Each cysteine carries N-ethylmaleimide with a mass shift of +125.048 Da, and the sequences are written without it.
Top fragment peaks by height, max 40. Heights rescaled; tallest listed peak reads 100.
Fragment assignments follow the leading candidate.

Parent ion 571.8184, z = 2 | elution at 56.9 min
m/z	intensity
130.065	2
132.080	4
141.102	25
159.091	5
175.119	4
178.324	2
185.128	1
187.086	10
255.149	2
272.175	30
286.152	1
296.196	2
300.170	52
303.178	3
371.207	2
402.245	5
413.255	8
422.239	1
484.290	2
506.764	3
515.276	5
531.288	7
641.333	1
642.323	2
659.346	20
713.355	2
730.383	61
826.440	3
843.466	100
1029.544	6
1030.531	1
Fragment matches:
  175.119 y1
  303.178 y2
  402.245 y3
  531.288 y4
  659.346 y5
  730.383 y6
  843.466 y7
  422.239 y7++
  1029.544 y8
  515.276 y8++
  300.170 b2
  413.255 b3
  484.290 b4
  286.152 y2-NH3
  641.333 y5-H2O
  642.323 y5-NH3
  713.355 y6-NH3
  826.440 y7-NH3
  506.764 y8-NH3++
  272.175 a2
  185.128 int. LA
  371.207 int. WLA
  159.091 imm W
Rank 1: LWLAQEVQR
Match confidence: 99%
Modifications: none; Calculated mass: 1141.6244 Da; Precursor mass error: -1.9 ppm; Cleavages seen: 8 of 8; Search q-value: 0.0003; Order taken from the database: none

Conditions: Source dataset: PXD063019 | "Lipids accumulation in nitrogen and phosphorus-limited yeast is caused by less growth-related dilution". Species in the dataset: Yarrowia lipolytica and Rhodotorula toruloides. Conditions of this sample: strain: IFO0880; material: cells; method: label-free data-dependent acquisition, Orbitrap Fusion Lumos. Digestion protease: trypsin. Method used for fragmentation: HCD.